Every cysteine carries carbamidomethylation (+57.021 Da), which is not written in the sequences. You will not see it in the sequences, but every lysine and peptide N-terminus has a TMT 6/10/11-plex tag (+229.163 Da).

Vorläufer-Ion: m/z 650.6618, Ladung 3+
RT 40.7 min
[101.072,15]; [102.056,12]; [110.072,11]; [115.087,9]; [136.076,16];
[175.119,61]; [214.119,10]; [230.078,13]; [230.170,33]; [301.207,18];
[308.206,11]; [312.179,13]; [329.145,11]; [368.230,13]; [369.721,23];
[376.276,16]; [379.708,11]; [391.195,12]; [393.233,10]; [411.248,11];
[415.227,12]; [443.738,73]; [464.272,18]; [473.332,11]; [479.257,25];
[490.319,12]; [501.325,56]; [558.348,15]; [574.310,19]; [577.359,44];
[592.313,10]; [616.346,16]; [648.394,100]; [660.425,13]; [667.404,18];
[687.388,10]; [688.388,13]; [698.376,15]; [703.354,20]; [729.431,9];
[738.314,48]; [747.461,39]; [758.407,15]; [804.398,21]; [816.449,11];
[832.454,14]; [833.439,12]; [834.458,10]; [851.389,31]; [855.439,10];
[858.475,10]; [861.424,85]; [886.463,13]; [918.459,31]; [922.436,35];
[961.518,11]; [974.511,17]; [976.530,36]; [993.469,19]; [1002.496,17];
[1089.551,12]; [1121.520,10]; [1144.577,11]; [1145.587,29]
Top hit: ASLPCAGAAALSMESER (confidence 99%)
Modifications: only the fixed ones; Molecular formula: C77[13C]4H137N22[15N]O28S2; Precursor mass error: +4.4 ppm; Intensity explained: 28%; Cleavages seen: 11 of 16; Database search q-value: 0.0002; Observed mass: 1948.964 Da
Fragment assignments:
102.056  imm. E
175.119  y(1)
214.119  internal-AAA
230.170  intact tag
301.207  b(1)
391.195  y(3)
473.332  a(3)
501.325  b(3)
738.314  y(6)
758.407  b(5)
851.389  y(7)
858.475  a(7)
886.463  b(7)
922.436  y(8)
993.469  y(9)
1121.520  y(11)

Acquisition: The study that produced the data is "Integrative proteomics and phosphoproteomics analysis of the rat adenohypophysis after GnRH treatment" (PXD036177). Sampled organism(s): Rattus norvegicus. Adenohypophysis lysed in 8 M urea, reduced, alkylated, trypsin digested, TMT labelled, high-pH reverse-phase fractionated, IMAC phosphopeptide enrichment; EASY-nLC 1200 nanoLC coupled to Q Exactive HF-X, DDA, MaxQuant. The sample: material: adenohypophysis; multiplexed conditions: negative control and GnRH (gonadorelin) treated. Enzyme: trypsin. Method used for fragmentation: HCD.